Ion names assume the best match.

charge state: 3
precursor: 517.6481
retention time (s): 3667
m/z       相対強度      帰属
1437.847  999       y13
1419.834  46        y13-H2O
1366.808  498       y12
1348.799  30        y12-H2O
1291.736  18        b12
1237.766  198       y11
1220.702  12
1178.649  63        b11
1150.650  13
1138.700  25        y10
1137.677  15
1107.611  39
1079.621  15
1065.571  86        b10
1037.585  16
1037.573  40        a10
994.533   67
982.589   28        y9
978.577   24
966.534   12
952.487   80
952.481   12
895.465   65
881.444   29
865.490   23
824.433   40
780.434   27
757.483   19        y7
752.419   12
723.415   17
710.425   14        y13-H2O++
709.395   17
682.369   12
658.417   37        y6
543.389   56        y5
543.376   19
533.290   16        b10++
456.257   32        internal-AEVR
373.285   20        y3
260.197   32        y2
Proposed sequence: IAEVRPQVN(+0.98)GIILK
Assignment confidence: confident, 99%
PTMs: deamidation on N9
Calculated monoisotopic mass: 1549.9192 Da
Precursor error: +2.1 ppm
Explained intensity: 80%
Observed mass: 1549.922 Da

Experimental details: Protease used: trypsin. The spectra were recorded on timsTOF HT.